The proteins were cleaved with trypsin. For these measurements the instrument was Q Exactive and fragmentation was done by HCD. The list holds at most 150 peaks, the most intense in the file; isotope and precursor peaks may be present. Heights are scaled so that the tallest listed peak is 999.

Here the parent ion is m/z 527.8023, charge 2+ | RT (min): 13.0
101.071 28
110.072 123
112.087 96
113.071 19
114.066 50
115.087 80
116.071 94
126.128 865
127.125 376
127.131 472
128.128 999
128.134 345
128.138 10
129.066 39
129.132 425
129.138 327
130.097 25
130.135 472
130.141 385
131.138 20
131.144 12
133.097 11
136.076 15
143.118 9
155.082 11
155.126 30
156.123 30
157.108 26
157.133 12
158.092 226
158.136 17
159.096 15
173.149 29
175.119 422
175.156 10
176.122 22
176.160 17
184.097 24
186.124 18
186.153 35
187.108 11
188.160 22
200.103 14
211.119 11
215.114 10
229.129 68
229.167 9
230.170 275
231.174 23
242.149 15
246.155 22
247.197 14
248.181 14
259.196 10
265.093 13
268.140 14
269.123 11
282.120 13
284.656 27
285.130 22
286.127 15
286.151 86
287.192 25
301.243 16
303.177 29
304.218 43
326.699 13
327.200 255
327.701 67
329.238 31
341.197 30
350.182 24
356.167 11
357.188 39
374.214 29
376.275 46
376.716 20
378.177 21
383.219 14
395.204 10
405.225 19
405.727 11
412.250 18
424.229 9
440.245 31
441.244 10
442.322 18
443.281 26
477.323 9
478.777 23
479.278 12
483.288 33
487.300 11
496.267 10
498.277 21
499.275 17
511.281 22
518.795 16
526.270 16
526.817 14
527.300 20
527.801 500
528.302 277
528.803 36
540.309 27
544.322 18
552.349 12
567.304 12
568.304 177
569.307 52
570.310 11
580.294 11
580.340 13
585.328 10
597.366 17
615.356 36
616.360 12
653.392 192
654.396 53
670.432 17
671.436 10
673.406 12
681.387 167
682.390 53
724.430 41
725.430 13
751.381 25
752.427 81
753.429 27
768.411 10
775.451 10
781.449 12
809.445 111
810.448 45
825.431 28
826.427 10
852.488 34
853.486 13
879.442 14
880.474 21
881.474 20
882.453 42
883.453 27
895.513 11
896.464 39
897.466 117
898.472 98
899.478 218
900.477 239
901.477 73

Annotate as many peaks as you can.
y1 at 175.119, y2 at 303.177, y3 at 374.214, y7 at 768.411, b1 at 287.192, b5 at 681.387, b5++ at 341.197, b6 at 752.427, b6++ at 376.716, y1-H2O at 157.108, y1-NH3 at 158.092, y2-NH3 at 286.151, y3-NH3 at 357.188, y7-NH3 at 751.381, a1 at 259.196, a5 at 653.392, a6 at 724.430, p-H2O++ at 518.795, p++ at 527.801, int. SHG at 282.120, int. LSHG at 395.204, immonium Q at 101.071, immonium H at 110.072, immonium R-NH3 at 112.087, cleaved tag at 230.170, tag reporter at 126.128, tag reporter at 127.125, tag reporter at 127.131, tag reporter at 128.128, tag reporter at 128.134, tag reporter at 128.138, tag reporter at 129.132, tag reporter at 129.138, tag reporter at 130.135, tag reporter at 130.141, tag reporter at 131.138, tag reporter at 131.144, y1-NH3 M+1 at 159.096, y1 M+1 at 176.122, cleaved tag M+1 at 231.174, p++ M+1 at 528.302, p++ M+2 at 528.803, a5 M+1 at 654.396, b5 M+1 at 682.390, a6 M+1 at 725.430, b6 M+1 at 753.429

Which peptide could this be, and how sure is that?
(+229.16)-GLSHGAQR (confidence 90%)